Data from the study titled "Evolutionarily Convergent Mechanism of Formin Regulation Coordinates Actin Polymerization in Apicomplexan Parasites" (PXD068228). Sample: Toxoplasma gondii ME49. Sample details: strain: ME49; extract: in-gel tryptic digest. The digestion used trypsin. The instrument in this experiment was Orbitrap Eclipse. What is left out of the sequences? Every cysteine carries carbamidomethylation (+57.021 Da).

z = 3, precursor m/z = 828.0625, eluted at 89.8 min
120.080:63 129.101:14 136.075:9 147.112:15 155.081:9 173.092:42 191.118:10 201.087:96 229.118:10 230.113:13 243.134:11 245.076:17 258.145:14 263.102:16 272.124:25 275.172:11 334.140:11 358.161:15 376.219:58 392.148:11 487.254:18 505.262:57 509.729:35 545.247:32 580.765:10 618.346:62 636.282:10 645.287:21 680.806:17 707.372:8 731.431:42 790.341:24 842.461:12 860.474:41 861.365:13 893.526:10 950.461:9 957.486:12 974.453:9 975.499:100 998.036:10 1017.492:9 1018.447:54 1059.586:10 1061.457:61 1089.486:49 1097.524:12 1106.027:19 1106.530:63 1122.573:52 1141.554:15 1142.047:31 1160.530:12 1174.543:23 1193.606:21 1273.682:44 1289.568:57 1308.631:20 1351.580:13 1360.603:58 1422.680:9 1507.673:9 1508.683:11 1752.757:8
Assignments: y1 +K at 147.11, y2 +Q at 275.17, y3 +T at 376.22, y4 +E at 505.26, y5 +L at 618.35, y6 +L at 731.43, y7 +E at 860.47, y8 +D at 975.50, y9 +F at 1122.57, y10 +A at 1193.61, y11 +D at 1308.63, y18++ at 1106.03, y19++ +A at 1141.55, b2 +AE at 201.09, b3 +A at 272.12, b9 at 1061.46, b10 +L at 1174.54, b11 +D at 1289.57, b11++ at 645.29, b12 +A at 1360.60, b12++ at 680.81, b13 +F at 1507.67, y1-H2O at 129.10, y2-NH3 at 258.15, y4-H2O at 487.25, y7-H2O at 842.46, y8-H2O at 957.49, y18-NH3++ at 1097.52, b11-H2O++ at 636.28, a2 at 173.09, int(DL) at 229.12, int(TQ) at 230.11, int(EL) at 243.13, int(ED) at 245.08, int(FD) at 263.10, int(DAF) at 334.14, int(EDL) at 358.16, int(FDE) at 392.15, int(PYREED) at 790.34, Imm-F at 120.08, Imm-Y at 136.08, y19++ M+1 at 1142.05, b13 M+1 at 1508.68
Peptide: AEAPYREEDLDAFDELLETQK
Confidence in the match: high, 99%
Next best: none
Mods: none | Elemental formula: C108H164N26O41 | Calculated mass: 2481.1547 Da | Explained intensity: 75% | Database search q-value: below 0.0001 | Protein: Sas10 C-terminal domain-containing protein (TGME49_316900, S8EQE2) | Location: 680-700 | Protein's organism: Toxoplasma gondii | Measured neutral mass: 2481.166 Da | Residues whose order the peaks leave open: A1-E2, P4-D9